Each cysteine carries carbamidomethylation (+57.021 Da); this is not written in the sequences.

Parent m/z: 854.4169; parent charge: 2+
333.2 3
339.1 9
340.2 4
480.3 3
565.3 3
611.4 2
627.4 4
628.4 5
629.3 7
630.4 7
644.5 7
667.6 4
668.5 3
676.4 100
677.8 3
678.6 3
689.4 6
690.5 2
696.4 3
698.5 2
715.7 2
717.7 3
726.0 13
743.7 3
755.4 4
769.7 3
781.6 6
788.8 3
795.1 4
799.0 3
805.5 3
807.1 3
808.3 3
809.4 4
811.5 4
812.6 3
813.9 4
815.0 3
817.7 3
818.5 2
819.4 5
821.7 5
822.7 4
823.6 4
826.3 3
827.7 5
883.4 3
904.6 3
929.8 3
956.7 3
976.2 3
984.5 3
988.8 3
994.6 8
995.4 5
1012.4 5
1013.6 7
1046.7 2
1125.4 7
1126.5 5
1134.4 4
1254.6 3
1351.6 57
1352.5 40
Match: GLSVPELT[+27.9949]QQM[+15.9949]FDAK
Confidence in the match: highly likely
Theoretical neutral mass: 1706.8185 Da
Precursor error: +0.4 ppm
Bond coverage: 10 of 14
Precursor neutral mass: 1706.819 Da
Order not shown by the fragments: G1-S3, D13-K15
What each peak is:
y3	333.2
b4-H2O	339.1
y4	480.3
b6-H2O	565.3
y5	627.4
y11²⁺	676.4
b7	696.4
y12²⁺	726.0
y6	755.4
y7	883.4
y8	1012.4
y9	1125.4
y9+i	1126.5
y10	1254.6
y11	1351.6
y11+i	1352.5

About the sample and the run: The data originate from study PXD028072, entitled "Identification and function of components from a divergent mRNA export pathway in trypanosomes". Organism of origin: Trypanosoma cruzi Dm28c. Sample conditions: strain: Dm28c; treatment: pull-down bait TcSub2. The enzyme used for digestion was trypsin. The peptides were measured on LTQ Orbitrap XL ETD. Low-resolution MS/MS; allow 0.5 m/z on fragment masses.